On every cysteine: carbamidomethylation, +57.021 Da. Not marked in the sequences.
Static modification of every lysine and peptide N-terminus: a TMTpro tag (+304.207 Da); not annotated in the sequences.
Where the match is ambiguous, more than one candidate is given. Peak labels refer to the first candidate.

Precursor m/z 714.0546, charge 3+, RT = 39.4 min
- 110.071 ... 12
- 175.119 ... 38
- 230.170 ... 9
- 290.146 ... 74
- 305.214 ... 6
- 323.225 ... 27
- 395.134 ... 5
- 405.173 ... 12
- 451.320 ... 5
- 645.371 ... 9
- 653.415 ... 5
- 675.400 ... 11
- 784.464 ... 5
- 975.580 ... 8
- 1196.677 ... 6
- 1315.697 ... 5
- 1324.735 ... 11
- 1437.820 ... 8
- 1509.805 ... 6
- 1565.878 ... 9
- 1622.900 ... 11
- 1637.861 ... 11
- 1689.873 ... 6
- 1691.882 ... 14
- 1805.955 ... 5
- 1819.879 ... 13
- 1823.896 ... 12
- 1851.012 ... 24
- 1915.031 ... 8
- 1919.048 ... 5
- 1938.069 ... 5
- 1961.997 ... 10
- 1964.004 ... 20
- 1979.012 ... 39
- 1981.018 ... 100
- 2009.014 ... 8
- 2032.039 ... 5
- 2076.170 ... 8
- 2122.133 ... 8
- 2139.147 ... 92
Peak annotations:
mz,ion
175.119,y1 +R
290.146,y2 +D
405.173,y3 +N(+0.98)
1196.677,b5
1324.735,b6 +Q
1437.820,b7 +L
1565.878,b8 +Q
1622.900,b9 +G
1851.012,b11 +LN(+0.98)
305.214,tag ion
Putative peptide: SNEKEQLQGLN(+0.98)DR, very high, 99%
Modified residues: deamidation on N11; Calculated monoisotopic mass: 2139.1417 Da; Precursor error: +0.1 ppm; Matched intensity: 29%; Bonds covered: 8 of 12; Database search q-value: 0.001; Protein match: Neurofilament medium polypeptide (Nefm, P12839); Protein positions: 98-110; Precursor neutral mass: 2139.142 Da; Order not shown by the fragments: S1-E5

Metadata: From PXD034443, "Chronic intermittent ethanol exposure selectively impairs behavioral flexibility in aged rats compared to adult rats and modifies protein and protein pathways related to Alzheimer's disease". The biological material was derived from Rattus norvegicus. Sample conditions: material: hippocampus; time: aged (70 weeks old at start); tmt mix: ethanol gavage and water gavage rats; fraction: 17. The proteins were cleaved with trypsin. Which instrument? Q Exactive HF.